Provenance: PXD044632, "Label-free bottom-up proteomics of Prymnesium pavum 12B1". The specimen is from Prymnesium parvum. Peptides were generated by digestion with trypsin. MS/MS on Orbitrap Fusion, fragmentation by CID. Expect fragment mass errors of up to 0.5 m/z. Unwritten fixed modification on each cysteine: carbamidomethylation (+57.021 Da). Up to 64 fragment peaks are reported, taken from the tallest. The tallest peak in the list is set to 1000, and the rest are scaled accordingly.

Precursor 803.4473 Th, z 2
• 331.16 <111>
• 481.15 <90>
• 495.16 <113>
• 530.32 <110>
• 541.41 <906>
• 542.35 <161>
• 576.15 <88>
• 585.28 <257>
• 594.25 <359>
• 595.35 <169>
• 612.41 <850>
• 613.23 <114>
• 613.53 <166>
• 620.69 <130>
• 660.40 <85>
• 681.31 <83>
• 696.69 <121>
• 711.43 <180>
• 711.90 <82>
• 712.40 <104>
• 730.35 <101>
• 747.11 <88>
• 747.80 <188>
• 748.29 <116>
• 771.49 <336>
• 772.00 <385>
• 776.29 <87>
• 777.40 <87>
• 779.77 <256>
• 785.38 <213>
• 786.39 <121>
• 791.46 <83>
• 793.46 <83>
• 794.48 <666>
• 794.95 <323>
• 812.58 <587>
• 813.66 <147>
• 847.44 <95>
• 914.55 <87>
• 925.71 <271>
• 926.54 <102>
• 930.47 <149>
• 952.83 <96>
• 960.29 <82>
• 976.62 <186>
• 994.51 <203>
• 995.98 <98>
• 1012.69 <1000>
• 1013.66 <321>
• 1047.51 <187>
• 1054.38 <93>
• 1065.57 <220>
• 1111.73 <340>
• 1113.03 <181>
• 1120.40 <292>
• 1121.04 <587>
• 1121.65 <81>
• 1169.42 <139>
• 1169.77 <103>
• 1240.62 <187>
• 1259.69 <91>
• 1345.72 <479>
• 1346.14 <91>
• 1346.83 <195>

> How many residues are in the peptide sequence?
Residue count: 15.

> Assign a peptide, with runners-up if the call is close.
LM(+15.99)SM(+15.99)VSLTVAPLLAK 99%

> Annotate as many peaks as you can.
y3 or b3-NH3 (331.16) | b4 (495.16) | y5 (541.41) | y5 isotope (542.35) | b5 (594.25) | b5 isotope (595.35) | y6 (612.41) | y6 isotope (613.23) | b6 (681.31) | y7 (711.43) | y14++ (747.11) | prec-H2O++ (794.48) | y8 (812.58) | y8 isotope (813.66) | y9 (925.71) | y9 isotope (926.54) | b9 (994.51) | y10 (1012.69) | y10 isotope (1013.66) | b10-H2O (1047.51) | b10 (1065.57) | y11 (1111.73) | y13 (1345.72)

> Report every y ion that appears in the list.
y5, y6, y7, y8, y9, y10, y11, y13 and y14.

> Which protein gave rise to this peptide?
H(+)-exporting diphosphatase (AB1Y20_003728, A0AB34J831), residues 727 to 741.

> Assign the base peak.
The ion y10 accounts for m/z 1012.69: the last 10 residues (SLTVAPLLAK), charge 1+.